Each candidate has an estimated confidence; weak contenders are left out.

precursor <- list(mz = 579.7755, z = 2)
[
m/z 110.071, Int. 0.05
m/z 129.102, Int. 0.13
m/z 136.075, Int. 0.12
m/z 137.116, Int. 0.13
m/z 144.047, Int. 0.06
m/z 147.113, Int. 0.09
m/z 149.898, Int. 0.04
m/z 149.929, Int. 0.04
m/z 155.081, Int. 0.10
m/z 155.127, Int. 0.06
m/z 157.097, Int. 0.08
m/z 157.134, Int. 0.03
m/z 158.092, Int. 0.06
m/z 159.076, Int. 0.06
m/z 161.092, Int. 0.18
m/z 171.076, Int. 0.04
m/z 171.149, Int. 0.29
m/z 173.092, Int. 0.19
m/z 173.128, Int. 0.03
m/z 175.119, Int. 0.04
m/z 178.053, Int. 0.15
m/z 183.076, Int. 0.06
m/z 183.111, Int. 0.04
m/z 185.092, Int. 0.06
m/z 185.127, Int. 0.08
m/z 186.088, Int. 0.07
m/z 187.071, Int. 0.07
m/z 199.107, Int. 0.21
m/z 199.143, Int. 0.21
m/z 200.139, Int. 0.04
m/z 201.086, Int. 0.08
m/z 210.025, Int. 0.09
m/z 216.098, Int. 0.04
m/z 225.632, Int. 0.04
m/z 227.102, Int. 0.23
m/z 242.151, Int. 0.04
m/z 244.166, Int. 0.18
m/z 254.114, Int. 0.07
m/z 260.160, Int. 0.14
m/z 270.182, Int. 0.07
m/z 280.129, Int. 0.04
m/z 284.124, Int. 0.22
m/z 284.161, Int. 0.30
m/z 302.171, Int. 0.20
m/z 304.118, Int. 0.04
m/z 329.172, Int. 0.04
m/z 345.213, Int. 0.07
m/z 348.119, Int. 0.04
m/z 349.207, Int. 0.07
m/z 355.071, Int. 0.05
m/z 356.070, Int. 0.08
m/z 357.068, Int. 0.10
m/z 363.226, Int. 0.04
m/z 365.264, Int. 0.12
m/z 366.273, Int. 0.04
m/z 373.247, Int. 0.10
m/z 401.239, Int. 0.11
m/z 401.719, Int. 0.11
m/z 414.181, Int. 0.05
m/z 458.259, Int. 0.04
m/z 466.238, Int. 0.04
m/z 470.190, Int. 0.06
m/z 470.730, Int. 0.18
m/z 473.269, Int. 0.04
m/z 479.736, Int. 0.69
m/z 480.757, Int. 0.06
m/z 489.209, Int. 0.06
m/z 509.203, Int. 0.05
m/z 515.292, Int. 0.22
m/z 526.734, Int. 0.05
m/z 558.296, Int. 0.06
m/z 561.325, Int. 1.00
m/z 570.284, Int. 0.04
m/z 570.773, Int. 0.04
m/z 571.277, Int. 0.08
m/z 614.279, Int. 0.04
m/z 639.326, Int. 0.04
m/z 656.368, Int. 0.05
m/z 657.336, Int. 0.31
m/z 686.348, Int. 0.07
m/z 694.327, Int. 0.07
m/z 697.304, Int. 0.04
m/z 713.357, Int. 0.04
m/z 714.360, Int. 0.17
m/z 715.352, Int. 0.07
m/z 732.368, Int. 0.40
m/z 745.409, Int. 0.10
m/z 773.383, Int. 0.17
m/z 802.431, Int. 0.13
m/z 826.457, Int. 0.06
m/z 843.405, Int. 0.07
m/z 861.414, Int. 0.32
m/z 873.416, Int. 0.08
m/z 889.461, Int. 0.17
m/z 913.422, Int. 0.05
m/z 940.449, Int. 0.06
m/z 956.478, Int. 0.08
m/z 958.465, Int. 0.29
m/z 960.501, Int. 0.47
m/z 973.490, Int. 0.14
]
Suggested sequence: EAPEGW(+15.99)QTPK
P(correct): 0.75
Not ruled out: none
Peak annotations:
y1: 147.113
y2: 244.166
y3: 345.213
y4: 473.269
y6: 732.368
y7: 861.414
y8: 958.465
y8++: 479.736
b2: 201.086
y1-H2O: 129.102
y5-H2O: 657.336
y5-H2O++: 329.172
y6-H2O: 714.360
y7-H2O: 843.405
y8-H2O: 940.449
y8-H2O++: 470.730
b2-H2O: 183.076
b3-H2O: 280.129
a2: 173.092
p-H2O++: 570.773
int(PEG): 284.124
int(GW(+15.99)QT): 489.209

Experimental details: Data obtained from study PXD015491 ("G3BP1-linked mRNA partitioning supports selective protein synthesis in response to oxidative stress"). The biological source of the sample is Homo sapiens. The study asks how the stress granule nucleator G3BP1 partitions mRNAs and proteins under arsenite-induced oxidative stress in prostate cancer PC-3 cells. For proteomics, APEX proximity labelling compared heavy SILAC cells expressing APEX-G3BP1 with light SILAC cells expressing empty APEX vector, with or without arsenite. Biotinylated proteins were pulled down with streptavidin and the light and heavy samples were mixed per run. Recorded for this sample: strain: PC-3; material: cells; extract: streptavidin pull-down of APEX-biotinylated proteins; silac mix: light empty-vector APEX control and heavy APEX-G3BP1. Peptides were generated by digestion with trypsin. The instrument was Orbitrap Fusion Lumos, and the fragmentation method was HCD.